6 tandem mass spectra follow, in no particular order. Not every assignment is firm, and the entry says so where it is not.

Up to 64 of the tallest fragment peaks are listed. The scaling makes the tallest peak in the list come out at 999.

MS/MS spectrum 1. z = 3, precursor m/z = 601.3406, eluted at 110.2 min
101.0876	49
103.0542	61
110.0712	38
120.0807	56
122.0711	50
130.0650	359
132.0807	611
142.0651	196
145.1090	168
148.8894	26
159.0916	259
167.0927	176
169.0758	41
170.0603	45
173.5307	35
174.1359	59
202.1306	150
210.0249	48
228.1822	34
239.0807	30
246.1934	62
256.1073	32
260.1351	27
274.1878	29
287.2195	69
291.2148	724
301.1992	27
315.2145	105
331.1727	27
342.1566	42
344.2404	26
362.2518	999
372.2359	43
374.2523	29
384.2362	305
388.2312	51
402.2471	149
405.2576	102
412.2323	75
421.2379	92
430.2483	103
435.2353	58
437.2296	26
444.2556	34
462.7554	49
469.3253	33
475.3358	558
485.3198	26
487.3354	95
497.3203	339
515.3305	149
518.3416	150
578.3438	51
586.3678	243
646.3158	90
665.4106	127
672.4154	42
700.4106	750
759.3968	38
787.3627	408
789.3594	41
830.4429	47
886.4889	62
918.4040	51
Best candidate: (+144.10)-DALSDLALH(+57.02)FLNK(+144.10) (0.90)
Fragment matches:
101.0876	49	unassigned
103.0542	61	unassigned
110.0712	38	H immonium
120.0807	56	F immonium
122.0711	50	unassigned
130.0650	359	unassigned
132.0807	611	unassigned
142.0651	196	unassigned
145.1090	168	cleaved tag
148.8894	26	unassigned
159.0916	259	unassigned
167.0927	176	unassigned
169.0758	41	unassigned
170.0603	45	unassigned
173.5307	35	unassigned
174.1359	59	unassigned
202.1306	150	unassigned
210.0249	48	unassigned
228.1822	34	unassigned
239.0807	30	unassigned
246.1934	62	unassigned
256.1073	32	unassigned
260.1351	27	b1
274.1878	29	y1-NH3
287.2195	69	unassigned
291.2148	724	y1
301.1992	27	unassigned
315.2145	105	unassigned
331.1727	27	b2
342.1566	42	unassigned
344.2404	26	unassigned
362.2518	999	unassigned
372.2359	43	unassigned
374.2523	29	unassigned
384.2362	305	unassigned
388.2312	51	y2-NH3
402.2471	149	unassigned
405.2576	102	y2
412.2323	75	unassigned
421.2379	92	unassigned
430.2483	103	y5(2+)
435.2353	58	unassigned
437.2296	26	unassigned
444.2556	34	b3
462.7554	49	unassigned
469.3253	33	unassigned
475.3358	558	unassigned
485.3198	26	unassigned
487.3354	95	unassigned
497.3203	339	unassigned
515.3305	149	unassigned
518.3416	150	y3
578.3438	51	unassigned
586.3678	243	unassigned
646.3158	90	b5
665.4106	127	y4
672.4154	42	unassigned
700.4106	750	unassigned
759.3968	38	b6
787.3627	408	unassigned
789.3594	41	unassigned
830.4429	47	b7
886.4889	62	unassigned
918.4040	51	unassigned

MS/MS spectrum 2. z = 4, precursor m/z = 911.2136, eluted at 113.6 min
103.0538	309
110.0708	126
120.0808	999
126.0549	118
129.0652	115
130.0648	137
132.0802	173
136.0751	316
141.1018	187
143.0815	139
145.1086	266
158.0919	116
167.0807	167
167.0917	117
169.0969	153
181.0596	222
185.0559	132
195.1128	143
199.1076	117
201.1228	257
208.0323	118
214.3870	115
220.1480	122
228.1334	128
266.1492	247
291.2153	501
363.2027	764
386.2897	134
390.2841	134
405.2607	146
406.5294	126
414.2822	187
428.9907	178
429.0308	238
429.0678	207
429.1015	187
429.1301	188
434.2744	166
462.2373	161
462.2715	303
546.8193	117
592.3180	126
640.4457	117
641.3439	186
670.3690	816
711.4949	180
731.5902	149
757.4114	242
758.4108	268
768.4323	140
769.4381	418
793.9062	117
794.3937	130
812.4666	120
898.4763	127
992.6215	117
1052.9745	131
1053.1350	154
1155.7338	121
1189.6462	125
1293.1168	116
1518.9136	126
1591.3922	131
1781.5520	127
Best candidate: (+144.10)-YPPPAVESDAADIVFLIDSSEGVRPDGFAH(+57.02)IR (0.35)
Fragment matches:
103.0538	309	unassigned
110.0708	126	H immonium
120.0808	999	F immonium
126.0549	118	unassigned
129.0652	115	unassigned
130.0648	137	unassigned
132.0802	173	unassigned
136.0751	316	Y immonium
141.1018	187	unassigned
143.0815	139	unassigned
145.1086	266	cleaved tag
158.0919	116	y1-NH3
167.0807	167	unassigned
167.0917	117	unassigned
169.0969	153	unassigned
181.0596	222	unassigned
185.0559	132	unassigned
195.1128	143	unassigned
199.1076	117	unassigned
201.1228	257	unassigned
208.0323	118	unassigned
214.3870	115	unassigned
220.1480	122	unassigned
228.1334	128	unassigned
266.1492	247	int PPA
291.2153	501	unassigned
363.2027	764	int PPPA
386.2897	134	unassigned
390.2841	134	unassigned
405.2607	146	unassigned
406.5294	126	unassigned
414.2822	187	unassigned
428.9907	178	unassigned
429.0308	238	unassigned
429.0678	207	unassigned
429.1015	187	unassigned
429.1301	188	unassigned
434.2744	166	unassigned
462.2373	161	unassigned
462.2715	303	int PPPAV
546.8193	117	unassigned
592.3180	126	unassigned
640.4457	117	unassigned
641.3439	186	y11(2+)
670.3690	816	b5
711.4949	180	unassigned
731.5902	149	unassigned
757.4114	242	y6
758.4108	268	unassigned
768.4323	140	unassigned
769.4381	418	b6
793.9062	117	unassigned
794.3937	130	unassigned
812.4666	120	unassigned
898.4763	127	b7
992.6215	117	unassigned
1052.9745	131	unassigned
1053.1350	154	unassigned
1155.7338	121	unassigned
1189.6462	125	unassigned
1293.1168	116	unassigned
1518.9136	126	unassigned
1591.3922	131	unassigned
1781.5520	127	unassigned

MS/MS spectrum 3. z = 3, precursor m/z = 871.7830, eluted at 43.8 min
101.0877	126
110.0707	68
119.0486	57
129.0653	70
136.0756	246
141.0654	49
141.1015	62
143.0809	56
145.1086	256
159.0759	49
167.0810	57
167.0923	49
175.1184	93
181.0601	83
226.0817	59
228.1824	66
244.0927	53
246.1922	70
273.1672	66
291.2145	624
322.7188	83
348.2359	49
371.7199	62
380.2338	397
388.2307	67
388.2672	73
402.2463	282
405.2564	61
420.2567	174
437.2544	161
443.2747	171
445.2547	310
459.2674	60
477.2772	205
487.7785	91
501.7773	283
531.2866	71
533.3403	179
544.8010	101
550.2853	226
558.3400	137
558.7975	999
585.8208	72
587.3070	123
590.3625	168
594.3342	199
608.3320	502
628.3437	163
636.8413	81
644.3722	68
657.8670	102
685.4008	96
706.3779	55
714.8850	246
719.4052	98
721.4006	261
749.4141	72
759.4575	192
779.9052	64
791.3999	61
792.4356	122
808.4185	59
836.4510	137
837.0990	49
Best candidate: (+144.10)-QVK(+144.10)DNENVVNE(+57.02)YSSELEK(+144.10) (0.70)
Fragment matches:
101.0877	126	unassigned
110.0707	68	unassigned
119.0486	57	unassigned
129.0653	70	unassigned
136.0756	246	Y immonium
141.0654	49	unassigned
141.1015	62	unassigned
143.0809	56	unassigned
145.1086	256	cleaved tag
159.0759	49	unassigned
167.0810	57	unassigned
167.0923	49	unassigned
175.1184	93	unassigned
181.0601	83	unassigned
226.0817	59	int NE-H2O
228.1824	66	unassigned
244.0927	53	int NE
246.1922	70	unassigned
273.1672	66	b1
291.2145	624	y1
322.7188	83	b3(2+)
348.2359	49	unassigned
371.7199	62	b4-NH3(2+)
380.2338	397	b4(2+)
388.2307	67	int K(+144.10)D
388.2672	73	unassigned
402.2463	282	y2-H2O
405.2564	61	unassigned
420.2567	174	y2
437.2544	161	b5(2+)
443.2747	171	unassigned
445.2547	310	unassigned
459.2674	60	unassigned
477.2772	205	unassigned
487.7785	91	unassigned
501.7773	283	b6(2+)
531.2866	71	unassigned
533.3403	179	y3
544.8010	101	unassigned
550.2853	226	b7-NH3(2+)
558.3400	137	unassigned
558.7975	999	b7(2+)
585.8208	72	unassigned
587.3070	123	unassigned
590.3625	168	unassigned
594.3342	199	unassigned
608.3320	502	b8(2+)
628.3437	163	unassigned
636.8413	81	unassigned
644.3722	68	y4-H2O
657.8670	102	b9(2+)
685.4008	96	unassigned
706.3779	55	b10-NH3(2+)
714.8850	246	b10(2+)
719.4052	98	unassigned
721.4006	261	unassigned
749.4141	72	y5
759.4575	192	b4
779.9052	64	unassigned
791.3999	61	unassigned
792.4356	122	unassigned
808.4185	59	unassigned
836.4510	137	y6
837.0990	49	unassigned

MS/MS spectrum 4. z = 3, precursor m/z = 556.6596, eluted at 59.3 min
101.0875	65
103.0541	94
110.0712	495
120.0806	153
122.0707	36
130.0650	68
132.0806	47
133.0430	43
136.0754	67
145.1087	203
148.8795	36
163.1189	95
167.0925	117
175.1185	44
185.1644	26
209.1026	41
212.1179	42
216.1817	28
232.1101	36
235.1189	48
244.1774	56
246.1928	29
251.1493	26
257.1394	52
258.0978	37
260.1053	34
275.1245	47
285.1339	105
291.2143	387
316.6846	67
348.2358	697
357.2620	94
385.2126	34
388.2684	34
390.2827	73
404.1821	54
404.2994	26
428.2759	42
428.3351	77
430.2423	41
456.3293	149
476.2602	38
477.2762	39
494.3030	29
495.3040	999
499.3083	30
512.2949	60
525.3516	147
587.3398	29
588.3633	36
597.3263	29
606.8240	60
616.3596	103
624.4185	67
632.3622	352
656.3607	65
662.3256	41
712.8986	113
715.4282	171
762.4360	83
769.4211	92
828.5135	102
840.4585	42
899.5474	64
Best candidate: (+144.10)-VLVC(+57.02)VLAHHFGK(+144.10) (0.99)
Fragment matches:
101.0875	65	unassigned
103.0541	94	unassigned
110.0712	495	H immonium
120.0806	153	F immonium
122.0707	36	unassigned
130.0650	68	unassigned
132.0806	47	unassigned
133.0430	43	C(cam) immonium
136.0754	67	unassigned
145.1087	203	cleaved tag
148.8795	36	unassigned
163.1189	95	unassigned
167.0925	117	unassigned
175.1185	44	unassigned
185.1644	26	unassigned
209.1026	41	int AH
212.1179	42	unassigned
216.1817	28	a1
232.1101	36	int VC(+57.02)-CO
235.1189	48	unassigned
244.1774	56	b1
246.1928	29	unassigned
251.1493	26	unassigned
257.1394	52	int HF-CO
258.0978	37	unassigned
260.1053	34	int VC(+57.02)
275.1245	47	int HH
285.1339	105	int HF
291.2143	387	y1
316.6846	67	y4(2+)
348.2358	697	y2
357.2620	94	b2
385.2126	34	y5(2+)
388.2684	34	unassigned
390.2827	73	unassigned
404.1821	54	unassigned
404.2994	26	unassigned
428.2759	42	unassigned
428.3351	77	a3
430.2423	41	unassigned
456.3293	149	b3
476.2602	38	unassigned
477.2762	39	y7(2+)
494.3030	29	unassigned
495.3040	999	y3
499.3083	30	unassigned
512.2949	60	unassigned
525.3516	147	unassigned
587.3398	29	b9(2+)
588.3633	36	a4
597.3263	29	unassigned
606.8240	60	y9(2+)
616.3596	103	b4
624.4185	67	unassigned
632.3622	352	y4
656.3607	65	y10(2+)
662.3256	41	unassigned
712.8986	113	y11(2+)
715.4282	171	b5
762.4360	83	unassigned
769.4211	92	y5
828.5135	102	b6
840.4585	42	y6
899.5474	64	b7

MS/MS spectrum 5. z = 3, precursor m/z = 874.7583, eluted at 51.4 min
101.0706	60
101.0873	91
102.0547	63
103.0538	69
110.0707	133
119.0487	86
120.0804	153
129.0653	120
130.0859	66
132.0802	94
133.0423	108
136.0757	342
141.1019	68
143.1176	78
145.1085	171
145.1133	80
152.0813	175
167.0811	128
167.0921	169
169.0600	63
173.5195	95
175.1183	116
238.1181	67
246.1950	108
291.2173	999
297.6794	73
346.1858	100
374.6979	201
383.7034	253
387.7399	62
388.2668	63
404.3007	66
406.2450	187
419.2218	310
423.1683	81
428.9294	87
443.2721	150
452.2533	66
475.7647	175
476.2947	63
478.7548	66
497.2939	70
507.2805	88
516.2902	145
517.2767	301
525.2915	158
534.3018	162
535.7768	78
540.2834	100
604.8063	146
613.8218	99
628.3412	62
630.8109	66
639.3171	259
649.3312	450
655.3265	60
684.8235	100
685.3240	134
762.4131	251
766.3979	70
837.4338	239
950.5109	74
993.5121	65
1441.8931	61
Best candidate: (+144.10)-VH(+57.02)SPSGALEEC(+57.02)YVTEIDQDK(+144.10) (0.70)
Fragment matches:
101.0706	60	Q immonium
101.0873	91	unassigned
102.0547	63	E immonium
103.0538	69	unassigned
110.0707	133	H immonium
119.0487	86	unassigned
120.0804	153	unassigned
129.0653	120	int GA
130.0859	66	unassigned
132.0802	94	unassigned
133.0423	108	C(cam) immonium
136.0757	342	Y immonium
141.1019	68	unassigned
143.1176	78	unassigned
145.1085	171	cleaved tag
145.1133	80	unassigned
152.0813	175	unassigned
167.0811	128	unassigned
167.0921	169	unassigned
169.0600	63	unassigned
173.5195	95	unassigned
175.1183	116	unassigned
238.1181	67	unassigned
246.1950	108	unassigned
291.2173	999	y1
297.6794	73	unassigned
346.1858	100	b5-H2O(2+)
374.6979	201	b6-H2O(2+)
383.7034	253	b6(2+)
387.7399	62	unassigned
388.2668	63	unassigned
404.3007	66	unassigned
406.2450	187	y2
419.2218	310	b7(2+)
423.1683	81	int C(+57.02)YV
428.9294	87	unassigned
443.2721	150	unassigned
452.2533	66	unassigned
475.7647	175	b8(2+)
476.2947	63	unassigned
478.7548	66	unassigned
497.2939	70	a3
507.2805	88	b3-H2O
516.2902	145	y3-H2O
517.2767	301	y3-NH3
525.2915	158	b3
534.3018	162	y3
535.7768	78	unassigned
540.2834	100	b9(2+)
604.8063	146	b10(2+)
613.8218	99	unassigned
628.3412	62	unassigned
630.8109	66	unassigned
639.3171	259	unassigned
649.3312	450	y4
655.3265	60	unassigned
684.8235	100	b11(2+)
685.3240	134	b11(2+) M+1
762.4131	251	y5
766.3979	70	b6
837.4338	239	b7
950.5109	74	b8
993.5121	65	unassigned
1441.8931	61	unassigned

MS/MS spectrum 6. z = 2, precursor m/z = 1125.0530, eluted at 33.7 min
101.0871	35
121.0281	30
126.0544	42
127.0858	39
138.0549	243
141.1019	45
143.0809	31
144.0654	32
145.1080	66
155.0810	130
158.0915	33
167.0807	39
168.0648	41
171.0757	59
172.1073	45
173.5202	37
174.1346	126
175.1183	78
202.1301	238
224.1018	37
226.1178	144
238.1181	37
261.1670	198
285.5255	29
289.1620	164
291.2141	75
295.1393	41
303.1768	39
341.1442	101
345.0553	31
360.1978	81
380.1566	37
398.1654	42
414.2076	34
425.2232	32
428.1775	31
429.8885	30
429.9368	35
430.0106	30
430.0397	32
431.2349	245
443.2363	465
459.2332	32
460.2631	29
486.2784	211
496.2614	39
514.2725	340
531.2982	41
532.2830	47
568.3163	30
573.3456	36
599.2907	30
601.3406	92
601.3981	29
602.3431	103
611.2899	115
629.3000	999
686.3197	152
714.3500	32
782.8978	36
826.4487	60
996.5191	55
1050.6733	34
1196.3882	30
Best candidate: (+144.10)-GSPGADGPAGAP(+15.99)GTP(+15.99)GPQGIAGQR (0.70)
Fragment matches:
101.0871	35	unassigned
121.0281	30	unassigned
126.0544	42	unassigned
127.0858	39	int PG-CO
138.0549	243	unassigned
141.1019	45	unassigned
143.0809	31	int P(+15.99)G-CO
144.0654	32	unassigned
145.1080	66	cleaved tag
155.0810	130	int PG
158.0915	33	y1-NH3
167.0807	39	unassigned
168.0648	41	unassigned
171.0757	59	int P(+15.99)G
172.1073	45	unassigned
173.5202	37	unassigned
174.1346	126	a1
175.1183	78	y1
202.1301	238	b1
224.1018	37	unassigned
226.1178	144	int PQ
238.1181	37	unassigned
261.1670	198	a2
285.5255	29	unassigned
289.1620	164	b2
291.2141	75	unassigned
295.1393	41	unassigned
303.1768	39	y2
341.1442	101	int PGAD
345.0553	31	unassigned
360.1978	81	y3
380.1566	37	unassigned
398.1654	42	int PGADG
414.2076	34	y4-NH3
425.2232	32	b4-H2O
428.1775	31	unassigned
429.8885	30	unassigned
429.9368	35	unassigned
430.0106	30	unassigned
430.0397	32	unassigned
431.2349	245	y4
443.2363	465	b4
459.2332	32	unassigned
460.2631	29	unassigned
486.2784	211	a5
496.2614	39	b5-H2O
514.2725	340	b5
531.2982	41	unassigned
532.2830	47	unassigned
568.3163	30	unassigned
573.3456	36	unassigned
599.2907	30	unassigned
601.3406	92	y6
601.3981	29	unassigned
602.3431	103	unassigned
611.2899	115	b6-H2O
629.3000	999	b6
686.3197	152	b7
714.3500	32	unassigned
782.8978	36	unassigned
826.4487	60	y8
996.5191	55	y10
1050.6733	34	unassigned
1196.3882	30	unassigned

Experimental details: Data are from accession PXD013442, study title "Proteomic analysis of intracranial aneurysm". The sample was taken from Homo sapiens. Experimental condition: material: brain vessel tissue; groups in itraq mix: control and three intracranial aneurysm subgroups (pooled). The digest was prepared with trypsin. Fragment spectra were generated by HCD and measured on LTQ Orbitrap.